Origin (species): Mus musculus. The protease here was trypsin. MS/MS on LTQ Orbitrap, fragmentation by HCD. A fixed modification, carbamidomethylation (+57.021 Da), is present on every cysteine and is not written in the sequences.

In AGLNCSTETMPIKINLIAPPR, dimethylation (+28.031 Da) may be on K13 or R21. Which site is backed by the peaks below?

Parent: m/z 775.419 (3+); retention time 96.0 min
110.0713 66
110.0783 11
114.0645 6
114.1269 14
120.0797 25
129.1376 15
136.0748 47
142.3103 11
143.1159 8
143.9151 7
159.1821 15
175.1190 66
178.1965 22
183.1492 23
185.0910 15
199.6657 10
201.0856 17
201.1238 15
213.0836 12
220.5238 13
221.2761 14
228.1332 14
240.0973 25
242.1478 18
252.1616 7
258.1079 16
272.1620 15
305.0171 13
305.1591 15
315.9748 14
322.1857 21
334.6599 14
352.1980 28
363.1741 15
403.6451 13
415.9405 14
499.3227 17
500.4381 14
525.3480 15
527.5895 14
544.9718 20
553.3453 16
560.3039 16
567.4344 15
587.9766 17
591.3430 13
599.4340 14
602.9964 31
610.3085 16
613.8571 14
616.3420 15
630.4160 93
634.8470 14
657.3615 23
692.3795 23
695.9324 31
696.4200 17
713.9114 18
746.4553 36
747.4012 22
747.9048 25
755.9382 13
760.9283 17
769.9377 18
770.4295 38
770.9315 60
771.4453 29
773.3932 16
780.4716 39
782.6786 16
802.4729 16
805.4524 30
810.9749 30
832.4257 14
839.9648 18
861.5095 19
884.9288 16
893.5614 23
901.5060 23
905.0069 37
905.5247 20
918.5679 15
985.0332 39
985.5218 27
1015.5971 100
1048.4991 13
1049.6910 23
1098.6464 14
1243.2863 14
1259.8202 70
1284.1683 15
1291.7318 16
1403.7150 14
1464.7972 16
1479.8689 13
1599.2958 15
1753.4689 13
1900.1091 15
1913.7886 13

The modified site is K13, giving AGLNCSTETMPIK(me2)INLIAPPR. Localization to K13 is in line with y1 at 175.1190, y7 at 780.4716 and y8 at 893.5614; localization to R21 is not.

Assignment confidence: fairly high, 90%
Fragment matches:
mz,ion
175.1190,y1
242.1478,b3
352.1980,y3-NH3
525.3480,y9^2
553.3453,y5
630.4160,y11^2
695.9324,y12^2
746.4553,y13^2
780.4716,y7
802.4729,y14-NH3^2
810.9749,y14^2
861.5095,y15^2
893.5614,y8
905.0069,y16^2
985.0332,y17^2
1049.6910,y9
1259.8202,y11